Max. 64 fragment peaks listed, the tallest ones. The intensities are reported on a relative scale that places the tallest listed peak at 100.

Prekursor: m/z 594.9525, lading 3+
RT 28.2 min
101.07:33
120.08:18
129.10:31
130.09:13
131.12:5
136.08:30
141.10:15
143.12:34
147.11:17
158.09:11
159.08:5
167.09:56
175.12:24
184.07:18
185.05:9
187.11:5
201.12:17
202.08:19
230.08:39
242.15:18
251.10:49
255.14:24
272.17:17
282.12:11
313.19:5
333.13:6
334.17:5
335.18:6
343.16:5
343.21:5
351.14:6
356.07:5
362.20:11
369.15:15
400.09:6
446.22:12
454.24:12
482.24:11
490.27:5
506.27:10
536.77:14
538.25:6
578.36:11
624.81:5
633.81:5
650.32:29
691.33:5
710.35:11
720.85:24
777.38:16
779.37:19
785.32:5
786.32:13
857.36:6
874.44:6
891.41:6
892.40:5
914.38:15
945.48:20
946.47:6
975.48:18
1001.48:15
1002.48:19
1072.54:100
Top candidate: NDISSH[+57.0215]PPVEGSYAPR
Reliability: fairly confident, 90%
Mods: carbamidomethylation on H6
Monoisotopic mass: 1781.8333 Da
Share of listed intensity explained: 51%
Bonds covered: 11 of 15
Order not shown by the fragments: N1-D2, P8-V9, G11-S12
Ions assigned:
m/z 136.08: imm(Y)
m/z 158.09: y1-NH3
m/z 175.12: y1
m/z 201.12: IS internal
m/z 202.08: a2
m/z 230.08: b2
m/z 251.10: SY internal
m/z 255.14: y2-NH3
m/z 272.17: y2
m/z 282.12: SH[+57.0215] internal
m/z 343.16: b3
m/z 343.21: y3
m/z 351.14: SSH[+57.0215]-H2O internal
m/z 369.15: SSH[+57.0215] internal
m/z 482.24: ISSH[+57.0215] internal
m/z 506.27: y4
m/z 536.77: y10^2+
m/z 624.81: y11-H2O^2+
m/z 633.81: y11^2+
m/z 650.32: y6
m/z 720.85: y13^2+
m/z 777.38: y14^2+
m/z 779.37: y7
m/z 975.48: y9
m/z 1072.54: y10

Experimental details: The sample was obtained from Mus musculus. This study looks for mouse intestinal crypt proteins that bind the circular RNA circDmbt1. Crypt protein extracts were pulled down with a biotin-labelled circDmbt1 probe or a control probe and analysed by mass spectrometry. Experimental condition: material: intestinal crypt protein extract; treatment: circDmbt1 RNA probe pull-down; extract: biotin RNA probe pull-down eluate. The protease used was trypsin. These are HCD spectra acquired on Q Exactive.